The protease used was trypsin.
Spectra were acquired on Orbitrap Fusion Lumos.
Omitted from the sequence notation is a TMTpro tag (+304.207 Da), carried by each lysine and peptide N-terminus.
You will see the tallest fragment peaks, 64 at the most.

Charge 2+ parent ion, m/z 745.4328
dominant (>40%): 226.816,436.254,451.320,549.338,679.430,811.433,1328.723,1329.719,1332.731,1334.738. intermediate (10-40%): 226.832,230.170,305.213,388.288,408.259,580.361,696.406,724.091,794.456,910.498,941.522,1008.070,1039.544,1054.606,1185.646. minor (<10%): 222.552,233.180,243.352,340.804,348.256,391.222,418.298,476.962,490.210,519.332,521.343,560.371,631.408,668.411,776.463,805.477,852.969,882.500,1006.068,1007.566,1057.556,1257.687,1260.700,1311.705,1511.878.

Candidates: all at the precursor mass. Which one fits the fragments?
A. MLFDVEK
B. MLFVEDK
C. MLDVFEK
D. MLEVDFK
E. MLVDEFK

A
Compare the matched b and y ions: 12 for A, 8 for B, 8 for C, 6 for D and 6 for E.

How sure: 99%
Marked peaks: 811.433 (b4); 436.254 (b1); 451.320 (y1); 679.430 (y3); 549.338 (b2); 1039.544 (b6); 941.522 (y5); 910.498 (b5); 580.361 (y2); 1054.606 (y6); 696.406 (b3); 305.213 (whole tag); 794.456 (y4); 408.259 (a1); 668.411 (a3); 882.500 (a5); 521.343 (a2)